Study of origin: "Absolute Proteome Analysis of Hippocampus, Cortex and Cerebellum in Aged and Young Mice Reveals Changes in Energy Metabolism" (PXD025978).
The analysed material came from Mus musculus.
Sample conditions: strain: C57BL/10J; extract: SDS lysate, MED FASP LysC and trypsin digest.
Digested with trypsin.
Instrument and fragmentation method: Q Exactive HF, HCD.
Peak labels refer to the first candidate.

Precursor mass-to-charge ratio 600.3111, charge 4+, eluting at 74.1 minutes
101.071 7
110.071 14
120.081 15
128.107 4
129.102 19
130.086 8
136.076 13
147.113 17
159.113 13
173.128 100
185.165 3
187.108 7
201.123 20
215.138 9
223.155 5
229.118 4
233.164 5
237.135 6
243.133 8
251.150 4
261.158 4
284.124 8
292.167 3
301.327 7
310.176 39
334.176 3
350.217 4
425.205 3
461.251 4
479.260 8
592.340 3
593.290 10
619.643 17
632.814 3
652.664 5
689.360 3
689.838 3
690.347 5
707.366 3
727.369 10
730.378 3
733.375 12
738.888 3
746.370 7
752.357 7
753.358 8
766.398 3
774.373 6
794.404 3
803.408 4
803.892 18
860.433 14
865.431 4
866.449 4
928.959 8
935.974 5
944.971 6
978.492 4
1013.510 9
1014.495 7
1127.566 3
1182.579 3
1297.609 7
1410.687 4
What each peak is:
y1 +K 147.113
y2 +Y 310.176
y3 +D 425.205
y5 +PA 593.290
y12^2+ 689.838
y13^2+ +I 746.370
y14^2+ +D 803.892
y15^2+ +I 860.433
y16^2+ +H 928.959
y16^3+ 619.643
y17^2+ +V 978.492
y17^3+ 652.664
y19^3+ +EI 733.375
y20^3+ +V 766.398
b2 +TV 201.123
y1-18 129.102
y1-17 130.086
y2-18 292.167
a2 173.128
internal EI-28 215.138
internal HI-28 223.155
internal VE 229.118
internal VH 237.135
internal EI 243.133
internal HI 251.150
internal PAD 284.124
internal IVH 350.217
internal EIVH 479.260
Q immonium 101.071
H immonium 110.071
Y immonium 136.076
Call: TVEIVHIDIADRSQVEPADYK
Confidence: 0.99
PTMs: none; Error: -1.0 ppm; Intensity explained: 69%; Cleavages seen: 12 of 20; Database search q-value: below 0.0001; Source protein: Phosphatidylinositol transfer protein beta isoform (Pitpnb, P53811); Residues: 135-155; Protein's organism: Mus musculus; Residues whose order the peaks leave open: E3-I4, A10-E16, P17-A18